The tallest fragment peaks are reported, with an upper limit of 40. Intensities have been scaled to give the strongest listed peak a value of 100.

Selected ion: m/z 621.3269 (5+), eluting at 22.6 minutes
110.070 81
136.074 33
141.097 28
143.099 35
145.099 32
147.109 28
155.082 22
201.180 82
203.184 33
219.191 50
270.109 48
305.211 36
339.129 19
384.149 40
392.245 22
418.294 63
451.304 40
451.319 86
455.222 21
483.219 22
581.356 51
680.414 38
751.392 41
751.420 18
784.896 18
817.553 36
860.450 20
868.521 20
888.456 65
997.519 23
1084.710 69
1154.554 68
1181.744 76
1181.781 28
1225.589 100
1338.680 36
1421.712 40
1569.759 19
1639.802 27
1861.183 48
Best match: (itraq8)-SVEMHHEALTEALPGDNVGFNVK(itraq8)
ID confidence: probable, 90%
Mods: an iTRAQ 8-plex tag on the N-terminus and an iTRAQ 8-plex tag on K23
Calculated monoisotopic mass: 3101.6065 Da
Precursor error: -2.7 ppm
Share of listed intensity explained: 45%
Bonds covered: 10 of 22
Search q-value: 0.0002
Precursor neutral mass: 3101.598 Da
Order taken from the database: V2-M4, H6-E7, T10-E11, L13-V18, G19-V22
Peak labels:
110.070 81 imm(H)
136.074 33 n/a
141.097 28 n/a
143.099 35 n/a
145.099 32 n/a
147.109 28 n/a
155.082 22 n/a
201.180 82 n/a
203.184 33 n/a
219.191 50 n/a
270.109 48 internal-PGD
305.211 36 intact tag
339.129 19 n/a
384.149 40 internal-PGDN
392.245 22 b1
418.294 63 n/a
451.304 40 n/a
451.319 86 y1
455.222 21 n/a
483.219 22 internal-PGDNV
581.356 51 n/a
680.414 38 n/a
751.392 41 b4
751.420 18 n/a
784.896 18 b11++
817.553 36 n/a
860.450 20 n/a
868.521 20 y5
888.456 65 b5
997.519 23 n/a
1084.710 69 n/a
1154.554 68 b7
1181.744 76 n/a
1181.781 28 n/a
1225.589 100 b8
1338.680 36 b9
1421.712 40 b10-H2O
1569.759 19 n/a
1639.802 27 b12
1861.183 48 n/a

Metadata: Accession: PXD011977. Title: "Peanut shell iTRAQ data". Source organism: Arachis hypogaea. Experimental condition: run type: fraction series; material: shell; extract: high-pH reversed-phase peptide fraction; itraq channels: mixed treatment conditions. Proteolysis was carried out with trypsin. Instrument used: TripleTOF 5600.